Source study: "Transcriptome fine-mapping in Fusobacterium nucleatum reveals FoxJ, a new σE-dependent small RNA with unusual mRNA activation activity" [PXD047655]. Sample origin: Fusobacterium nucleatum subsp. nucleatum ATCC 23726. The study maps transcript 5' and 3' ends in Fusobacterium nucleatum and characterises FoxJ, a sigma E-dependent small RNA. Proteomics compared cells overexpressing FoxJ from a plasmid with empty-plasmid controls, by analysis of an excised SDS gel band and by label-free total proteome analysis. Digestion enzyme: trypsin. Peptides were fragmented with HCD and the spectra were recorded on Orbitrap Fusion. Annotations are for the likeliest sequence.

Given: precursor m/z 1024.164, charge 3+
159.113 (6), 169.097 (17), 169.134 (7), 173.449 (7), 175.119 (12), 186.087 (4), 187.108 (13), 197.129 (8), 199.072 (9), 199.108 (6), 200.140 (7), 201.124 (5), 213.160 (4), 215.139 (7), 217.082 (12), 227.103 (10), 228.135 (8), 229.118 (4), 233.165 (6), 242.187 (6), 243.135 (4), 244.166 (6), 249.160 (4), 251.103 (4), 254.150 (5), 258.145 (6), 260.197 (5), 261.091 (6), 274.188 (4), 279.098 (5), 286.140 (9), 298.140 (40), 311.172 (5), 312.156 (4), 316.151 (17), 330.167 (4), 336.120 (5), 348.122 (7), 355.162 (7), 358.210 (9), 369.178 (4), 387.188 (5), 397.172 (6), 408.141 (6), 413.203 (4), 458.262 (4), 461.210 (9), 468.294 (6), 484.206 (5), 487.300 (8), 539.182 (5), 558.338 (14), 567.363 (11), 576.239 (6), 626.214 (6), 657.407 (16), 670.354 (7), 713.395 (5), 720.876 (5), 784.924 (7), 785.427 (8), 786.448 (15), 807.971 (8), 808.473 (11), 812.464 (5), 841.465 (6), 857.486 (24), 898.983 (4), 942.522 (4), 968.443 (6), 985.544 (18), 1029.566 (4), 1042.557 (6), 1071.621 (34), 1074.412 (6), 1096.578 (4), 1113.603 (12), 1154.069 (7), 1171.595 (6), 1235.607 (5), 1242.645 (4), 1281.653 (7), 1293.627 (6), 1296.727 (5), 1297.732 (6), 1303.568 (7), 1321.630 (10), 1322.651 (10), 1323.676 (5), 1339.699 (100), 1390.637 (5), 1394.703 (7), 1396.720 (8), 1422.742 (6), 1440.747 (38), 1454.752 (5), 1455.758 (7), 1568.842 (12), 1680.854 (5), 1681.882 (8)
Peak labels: 175.119 [y1]; 274.188 [y2]; 487.300 [y4]; 558.338 [y5]; 657.407 [y6]; 786.448 [y7]; 857.486 [y8]; 985.544 [y9]; 1113.603 [y10]; 1242.645 [y11]; 1339.699 [y12]; 670.354 [y12^2]; 1440.747 [y13]; 720.876 [y13^2]; 1568.842 [y14]; 784.924 [y14^2]; 841.465 [y15^2]; 898.983 [y16^2]; 1154.069 [y20^2]; 1235.607 [y21^2]; 1321.630 [y23^2]; 187.108 [b2]; 316.151 [b3]; 1096.578 [y10-NH3]; 1422.742 [y13-H2O]; 169.097 [b2-H2O]; 298.140 [b3-H2O]; 1390.637 [b25-NH3^2]; 159.113 [a2]; 186.087 [int. AN]; 199.072 [int. SE-H2O]; 199.108 [int. TP]; 201.124 [int. DL-CO]; 215.139 [int. EL-CO]; 217.082 [int. SE]; 227.103 [int. PE]; 229.118 [int. DL]; 242.187 [int. LK]; 243.135 [int. EL]; 251.103 [int. YS]; 261.091 [int. ME]; 279.098 [int. DY]; 286.140 [int. LGD]; 312.156 [int. SEL-H2O]; 330.167 [int. SEL]; 336.120 [int. GDY]; 348.122 [int. SME]; 355.162 [int. PEQ]; 387.188 [int. SELG]; 408.141 [int. EYD]; 458.262 [int. DLKT]; 539.182 [int. MEYD]; 785.427 [y14^2 isotope]
Proposed sequence: VSELGDYSMEYDLKTPEQQAEVANVVR (0.99)
Molecular formula: C132H208N34O48S | Theoretical neutral mass: 3069.4601 Da | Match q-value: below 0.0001 | Organism: Fusobacterium nucleatum | Order taken from the database: V1-S2, G5-D6, S8-Y11, N24-V25